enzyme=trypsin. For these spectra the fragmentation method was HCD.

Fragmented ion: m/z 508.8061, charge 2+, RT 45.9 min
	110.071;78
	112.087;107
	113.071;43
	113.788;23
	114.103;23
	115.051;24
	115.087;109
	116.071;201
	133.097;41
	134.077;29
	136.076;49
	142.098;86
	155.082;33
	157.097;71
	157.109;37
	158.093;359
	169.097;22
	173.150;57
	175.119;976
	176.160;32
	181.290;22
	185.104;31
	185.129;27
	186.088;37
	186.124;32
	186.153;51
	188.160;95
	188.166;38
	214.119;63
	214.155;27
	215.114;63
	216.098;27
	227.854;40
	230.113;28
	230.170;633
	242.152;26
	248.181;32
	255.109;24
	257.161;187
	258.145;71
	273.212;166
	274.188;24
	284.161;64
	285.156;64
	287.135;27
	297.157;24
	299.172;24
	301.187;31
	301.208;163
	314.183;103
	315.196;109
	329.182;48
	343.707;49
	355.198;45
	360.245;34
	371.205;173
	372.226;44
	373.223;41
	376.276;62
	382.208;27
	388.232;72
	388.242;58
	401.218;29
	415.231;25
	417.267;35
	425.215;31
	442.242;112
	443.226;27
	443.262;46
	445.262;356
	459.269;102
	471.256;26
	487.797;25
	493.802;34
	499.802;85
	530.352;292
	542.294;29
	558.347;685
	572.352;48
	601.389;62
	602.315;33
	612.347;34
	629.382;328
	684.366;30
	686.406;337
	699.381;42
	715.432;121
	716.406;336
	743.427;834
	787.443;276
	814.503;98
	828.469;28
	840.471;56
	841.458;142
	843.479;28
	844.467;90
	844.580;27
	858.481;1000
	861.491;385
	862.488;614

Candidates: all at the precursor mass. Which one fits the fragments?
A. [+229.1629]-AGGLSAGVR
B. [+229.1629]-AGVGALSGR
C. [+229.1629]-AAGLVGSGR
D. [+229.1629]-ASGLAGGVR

Choice D ([+229.1629]-ASGLAGGVR).

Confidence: very high
Assigned peaks:
112.087 imm R-NH3
115.051 internal GG
157.097 internal GV
157.109 y(1)-H2O
158.093 y(1)-NH3
175.119 y(1)
185.129 internal LA
186.088 internal AGG
214.119 internal GGV
230.170 tag ion
242.152 internal GLA
257.161 y(2)-NH3
258.145 internal SGL
273.212 a(1)
274.188 y(2)
285.156 internal AGGV
299.172 internal GLAG
301.208 b(1)
314.183 y(3)-NH3
329.182 internal SGLA
360.245 a(2)
371.205 y(4)-NH3
388.232 y(4)
388.242 b(2)
417.267 a(3)
442.242 y(5)-NH3
445.262 b(3)
459.269 y(5)
499.802 p-H2O(2+)
530.352 a(4)
558.347 b(4)
572.352 y(6)
601.389 a(5)
612.347 y(7)-NH3
629.382 b(5)
686.406 b(6)
699.381 y(8)-NH3
715.432 a(7)
716.406 y(8)
743.427 b(7)